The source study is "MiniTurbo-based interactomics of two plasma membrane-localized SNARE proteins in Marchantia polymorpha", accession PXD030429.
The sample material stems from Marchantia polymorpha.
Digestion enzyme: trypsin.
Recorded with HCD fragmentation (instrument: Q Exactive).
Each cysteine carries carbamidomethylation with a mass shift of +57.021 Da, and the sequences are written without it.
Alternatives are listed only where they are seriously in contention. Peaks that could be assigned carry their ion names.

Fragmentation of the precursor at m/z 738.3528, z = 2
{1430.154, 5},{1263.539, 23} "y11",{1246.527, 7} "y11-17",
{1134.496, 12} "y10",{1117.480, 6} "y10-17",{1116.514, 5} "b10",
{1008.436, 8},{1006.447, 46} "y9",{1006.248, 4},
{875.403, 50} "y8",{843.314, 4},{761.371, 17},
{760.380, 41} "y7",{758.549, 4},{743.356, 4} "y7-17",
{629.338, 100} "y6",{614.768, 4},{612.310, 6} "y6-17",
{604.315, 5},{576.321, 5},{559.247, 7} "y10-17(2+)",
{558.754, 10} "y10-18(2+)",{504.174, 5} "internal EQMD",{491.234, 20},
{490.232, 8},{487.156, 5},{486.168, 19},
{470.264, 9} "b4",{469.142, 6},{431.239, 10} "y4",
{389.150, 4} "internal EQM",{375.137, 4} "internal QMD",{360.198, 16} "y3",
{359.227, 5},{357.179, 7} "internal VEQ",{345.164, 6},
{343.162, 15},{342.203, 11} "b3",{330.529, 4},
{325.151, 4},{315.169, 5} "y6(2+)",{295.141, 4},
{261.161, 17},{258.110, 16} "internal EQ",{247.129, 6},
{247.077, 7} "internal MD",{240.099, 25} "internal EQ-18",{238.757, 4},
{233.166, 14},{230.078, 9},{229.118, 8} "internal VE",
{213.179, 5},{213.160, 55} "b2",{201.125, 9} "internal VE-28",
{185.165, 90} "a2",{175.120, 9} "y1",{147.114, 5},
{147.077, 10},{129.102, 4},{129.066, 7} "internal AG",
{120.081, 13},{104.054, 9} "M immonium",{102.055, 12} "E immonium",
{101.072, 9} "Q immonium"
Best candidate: IVEQMDMPTAGQR
Probability: 99%
Other contenders: n/a
Modified residues: none
Theoretical neutral mass: 1474.6908 Da
Error: +0.1 ppm
Bonds covered: 9 of 12
Protein match: RNA helicase (AXG93_3384s1470, A0A176WGC9)
Taxon: Marchantia polymorpha
Observed mass: 1474.691 Da
Residues whose order the peaks leave open: I1-V2, P8-T9, G11-Q12